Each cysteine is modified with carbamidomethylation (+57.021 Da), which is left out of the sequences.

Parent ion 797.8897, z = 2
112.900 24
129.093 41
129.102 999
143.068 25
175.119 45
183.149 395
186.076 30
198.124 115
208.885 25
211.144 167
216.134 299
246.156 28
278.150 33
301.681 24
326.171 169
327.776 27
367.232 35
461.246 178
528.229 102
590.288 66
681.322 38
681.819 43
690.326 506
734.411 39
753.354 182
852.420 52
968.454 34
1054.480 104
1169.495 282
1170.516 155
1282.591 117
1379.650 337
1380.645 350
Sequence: SKPLDSDVYEGSAAR
Match confidence: firm
PTMs: none | Elemental formula: C67H107N19O26 | Theoretical neutral mass: 1593.7635 Da | Mass error: +0.9 ppm | Share of listed intensity explained: 65% | Bonds covered: 9 of 14 | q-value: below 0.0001 | Measured neutral mass: 1593.765 Da | Order not shown by the fragments: S1-K2, L4-D5, S6-D7, G11-A13
Interpreted peaks:
y1	175.119
int. PL-28	183.149
b2-18	198.124
int. PL	211.144
b2	216.134
y2	246.156
int. PLD	326.171
y5	461.246
int. PLDSD	528.229
y6	590.288
y13-18^2	681.322
y13-17^2	681.819
y13^2	690.326
y7	753.354
y8	852.420
y10	1054.480
y12	1282.591
y13	1379.650
y13 iso1	1380.645

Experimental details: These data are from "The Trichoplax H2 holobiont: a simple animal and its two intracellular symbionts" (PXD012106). The sample is from Trichoplax sp. H2. Conditions of this sample: material: whole animals. The proteins were cleaved with trypsin. Fragmentation by HCD; spectra measured on Q Exactive.